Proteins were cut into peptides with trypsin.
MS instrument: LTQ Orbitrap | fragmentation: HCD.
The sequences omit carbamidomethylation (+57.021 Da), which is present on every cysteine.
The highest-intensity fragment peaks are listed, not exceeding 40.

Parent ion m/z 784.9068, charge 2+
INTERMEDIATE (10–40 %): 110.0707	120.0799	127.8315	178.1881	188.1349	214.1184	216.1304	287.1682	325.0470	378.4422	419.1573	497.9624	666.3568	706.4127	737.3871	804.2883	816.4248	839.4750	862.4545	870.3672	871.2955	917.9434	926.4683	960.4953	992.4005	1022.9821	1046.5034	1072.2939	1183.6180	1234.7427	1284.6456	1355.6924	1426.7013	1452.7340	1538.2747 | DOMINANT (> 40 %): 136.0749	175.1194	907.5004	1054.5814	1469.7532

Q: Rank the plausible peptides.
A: (me2)-ANATEFGLASGVFTR, highly likely

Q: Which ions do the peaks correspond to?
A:
| m/z | ion |
|---|---|
| 120.08 | immonium F |
| 175.12 | y_1 |
| 214.12 | b_2 |
| 666.36 | y_6 |
| 737.39 | y_7 |
| 907.50 | y_9 |
| 1054.58 | y_10 |
| 1183.62 | y_11 |
| 1284.65 | y_12 |
| 1355.69 | y_13 |
| 1452.73 | y_14-17 |
| 1469.75 | y_14 |

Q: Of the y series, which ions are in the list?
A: y1, y6, y7, y9, y10, y11, y12, y13 and y14.

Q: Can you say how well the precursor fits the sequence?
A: The calculated m/z comes out at 784.9070, for an error of -0.3 ppm.

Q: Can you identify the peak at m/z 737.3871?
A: The peak at m/z 737.3871 is y_7: the last 7 residues (ASGVFTR), charge 1+.

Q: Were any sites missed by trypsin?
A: Missed sites: 0.